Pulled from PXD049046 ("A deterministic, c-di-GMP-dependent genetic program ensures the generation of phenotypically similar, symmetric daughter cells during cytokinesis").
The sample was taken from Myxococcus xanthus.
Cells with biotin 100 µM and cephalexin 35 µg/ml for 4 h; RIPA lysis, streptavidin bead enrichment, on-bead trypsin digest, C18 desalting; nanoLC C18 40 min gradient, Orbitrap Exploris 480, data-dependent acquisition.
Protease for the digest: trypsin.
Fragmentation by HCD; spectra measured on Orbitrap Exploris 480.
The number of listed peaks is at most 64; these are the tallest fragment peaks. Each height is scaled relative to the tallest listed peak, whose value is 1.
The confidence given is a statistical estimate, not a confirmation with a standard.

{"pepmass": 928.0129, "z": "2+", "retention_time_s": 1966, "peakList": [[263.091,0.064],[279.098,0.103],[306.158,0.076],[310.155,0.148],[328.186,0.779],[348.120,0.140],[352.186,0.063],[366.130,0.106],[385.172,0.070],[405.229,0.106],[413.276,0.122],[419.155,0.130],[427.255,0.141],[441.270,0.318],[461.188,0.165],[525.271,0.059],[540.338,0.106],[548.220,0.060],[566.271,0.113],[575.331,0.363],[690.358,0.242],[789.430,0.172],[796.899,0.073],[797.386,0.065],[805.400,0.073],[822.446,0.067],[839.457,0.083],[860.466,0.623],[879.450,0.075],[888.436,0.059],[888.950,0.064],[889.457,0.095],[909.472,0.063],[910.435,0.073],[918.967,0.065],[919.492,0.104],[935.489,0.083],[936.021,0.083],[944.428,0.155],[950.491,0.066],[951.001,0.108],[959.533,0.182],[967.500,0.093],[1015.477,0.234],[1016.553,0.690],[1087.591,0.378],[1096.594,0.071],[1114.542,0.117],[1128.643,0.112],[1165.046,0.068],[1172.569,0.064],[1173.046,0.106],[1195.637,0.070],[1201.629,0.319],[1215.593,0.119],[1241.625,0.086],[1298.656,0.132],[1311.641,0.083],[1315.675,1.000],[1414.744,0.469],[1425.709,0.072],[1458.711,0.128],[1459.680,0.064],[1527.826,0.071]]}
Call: LDVLVNNAGVAVDGLVMR (99%)
Modifications: none | Precursor mass error: +4.3 ppm | Matched intensity: 63% | Backbone bonds with an ion: 13 of 17 | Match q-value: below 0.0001 | Observed mass: 1854.011 Da | Order taken from the database: L1-V3, G14-L15, M17-R18
Assigned peaks: y2 = 306.158 | b3 = 328.186 | y3 = 405.229 | a4 = 413.276 | internal-DVLV = 427.255 | b4 = 441.270 | b5 = 540.338 | y5 = 575.331 | y6 = 690.358 | y7 = 789.430 | b8 = 839.457 | y8 = 860.466 | b9-NH3 = 879.450 | parent-NH3^2 = 919.492 | y9 = 959.533 | y10 = 1016.553 | y11 = 1087.591 | y12 = 1201.629 | y13-NH3 = 1298.656 | y13 = 1315.675 | y14 = 1414.744 | y15 = 1527.826